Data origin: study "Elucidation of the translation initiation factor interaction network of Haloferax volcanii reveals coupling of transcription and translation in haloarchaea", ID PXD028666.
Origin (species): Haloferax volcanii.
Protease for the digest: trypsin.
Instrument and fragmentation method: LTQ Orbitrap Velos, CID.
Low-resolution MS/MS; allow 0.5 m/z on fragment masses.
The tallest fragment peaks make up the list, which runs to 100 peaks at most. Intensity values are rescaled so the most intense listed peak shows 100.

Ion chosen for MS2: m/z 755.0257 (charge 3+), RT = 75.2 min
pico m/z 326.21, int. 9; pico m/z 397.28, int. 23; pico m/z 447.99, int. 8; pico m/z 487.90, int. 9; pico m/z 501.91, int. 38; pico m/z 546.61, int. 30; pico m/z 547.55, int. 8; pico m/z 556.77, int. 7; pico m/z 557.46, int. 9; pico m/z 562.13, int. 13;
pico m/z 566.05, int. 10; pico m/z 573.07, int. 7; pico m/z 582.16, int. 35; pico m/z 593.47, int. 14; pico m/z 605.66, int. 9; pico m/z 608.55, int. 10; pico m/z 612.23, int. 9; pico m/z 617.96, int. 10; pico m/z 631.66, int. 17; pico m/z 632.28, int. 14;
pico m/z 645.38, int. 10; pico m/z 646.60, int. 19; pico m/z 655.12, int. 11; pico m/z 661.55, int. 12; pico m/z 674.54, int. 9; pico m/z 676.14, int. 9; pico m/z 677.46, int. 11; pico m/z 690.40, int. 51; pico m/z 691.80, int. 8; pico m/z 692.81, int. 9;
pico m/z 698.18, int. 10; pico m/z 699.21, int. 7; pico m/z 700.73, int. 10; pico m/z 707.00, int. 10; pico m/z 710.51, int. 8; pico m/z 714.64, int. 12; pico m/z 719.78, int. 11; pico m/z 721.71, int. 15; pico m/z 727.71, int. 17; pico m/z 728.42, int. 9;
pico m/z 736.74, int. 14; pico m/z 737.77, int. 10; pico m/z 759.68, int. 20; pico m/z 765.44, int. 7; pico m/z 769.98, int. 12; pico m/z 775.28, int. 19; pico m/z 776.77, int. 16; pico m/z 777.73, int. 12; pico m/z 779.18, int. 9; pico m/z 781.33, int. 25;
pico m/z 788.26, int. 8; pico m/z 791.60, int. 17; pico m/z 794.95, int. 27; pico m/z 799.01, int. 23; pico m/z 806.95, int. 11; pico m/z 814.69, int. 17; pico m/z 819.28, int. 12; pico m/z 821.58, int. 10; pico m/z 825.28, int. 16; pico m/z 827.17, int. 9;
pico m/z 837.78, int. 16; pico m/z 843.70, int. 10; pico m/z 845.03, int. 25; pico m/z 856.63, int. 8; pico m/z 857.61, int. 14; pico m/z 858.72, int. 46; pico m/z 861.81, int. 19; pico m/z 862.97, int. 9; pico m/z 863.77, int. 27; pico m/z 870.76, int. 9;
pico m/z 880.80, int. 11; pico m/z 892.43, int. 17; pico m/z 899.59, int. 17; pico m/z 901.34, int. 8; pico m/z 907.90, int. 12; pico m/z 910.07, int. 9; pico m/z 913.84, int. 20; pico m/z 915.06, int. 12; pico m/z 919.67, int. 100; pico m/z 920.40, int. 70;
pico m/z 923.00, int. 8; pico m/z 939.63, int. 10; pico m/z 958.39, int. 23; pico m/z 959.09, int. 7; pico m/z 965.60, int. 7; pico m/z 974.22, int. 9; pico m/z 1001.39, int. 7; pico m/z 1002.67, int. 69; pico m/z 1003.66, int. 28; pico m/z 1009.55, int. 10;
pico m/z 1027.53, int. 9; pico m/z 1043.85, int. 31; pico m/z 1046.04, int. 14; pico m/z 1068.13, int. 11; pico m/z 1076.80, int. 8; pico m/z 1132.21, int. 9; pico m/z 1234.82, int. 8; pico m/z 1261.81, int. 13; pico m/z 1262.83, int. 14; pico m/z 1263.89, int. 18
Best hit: MKGEWYHTEVPEMVTQAAR
How sure: 0.99
Error: -0.4 ppm | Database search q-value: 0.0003
Annotation:
- 1002.67: y9 or y17^2+
- 501.91: y9^2+
- 582.16: b9^2+
- 546.61: y5
- 631.66: b10^2+
- 632.28: b5
- 1261.81: b10
- 645.38: y6
- 1009.55: b17^2+
- 974.22: b16^2+ or y16^2+
- 547.55: y5 isotope
- 573.07: b9-H2O^2+